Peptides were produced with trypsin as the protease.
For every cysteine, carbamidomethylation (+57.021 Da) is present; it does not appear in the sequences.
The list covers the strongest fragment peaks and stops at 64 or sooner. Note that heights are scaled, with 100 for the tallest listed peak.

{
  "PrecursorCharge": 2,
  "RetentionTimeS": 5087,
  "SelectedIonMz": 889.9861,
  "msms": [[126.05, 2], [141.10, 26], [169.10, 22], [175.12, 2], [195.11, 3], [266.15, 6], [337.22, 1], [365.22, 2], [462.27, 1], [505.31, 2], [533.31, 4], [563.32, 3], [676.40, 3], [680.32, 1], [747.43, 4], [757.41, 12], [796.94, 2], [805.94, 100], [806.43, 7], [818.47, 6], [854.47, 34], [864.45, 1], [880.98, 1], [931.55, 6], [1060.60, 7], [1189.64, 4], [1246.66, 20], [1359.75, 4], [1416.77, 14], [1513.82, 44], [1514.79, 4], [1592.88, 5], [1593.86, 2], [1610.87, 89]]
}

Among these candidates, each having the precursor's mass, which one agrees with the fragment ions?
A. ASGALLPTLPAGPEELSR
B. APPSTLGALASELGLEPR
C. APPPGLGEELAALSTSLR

The peptide is APPPGLGEELAALSTSLR (C). Series b and y, matched ions: 2 for A, 8 for B and 19 for C.

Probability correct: 99%
Fragment ions: a2+ (141.10) | b2+ (169.10) | y1+ (175.12) | int(PP) (195.11) | b3+ (266.15) | int(PPGL) (365.22) | int(PPPGL) (462.27) | a6+ (505.31) | b6+ (533.31) | y5+ (563.32) | y6+ (676.40) | y7+ (747.43) | y15++ (757.41) | y16-H2O++ (796.94) | y16++ (805.94) | y8+ (818.47) | y17++ (854.47) | precursor-H2O++ (880.98) | y9+ (931.55) | y10+ (1060.60) | y11+ (1189.64) | y12+ (1246.66) | y13+ (1359.75) | y14+ (1416.77) | y15+ (1513.82) | y16-H2O+ (1592.88) | y16-NH3+ (1593.86) | y16+ (1610.87)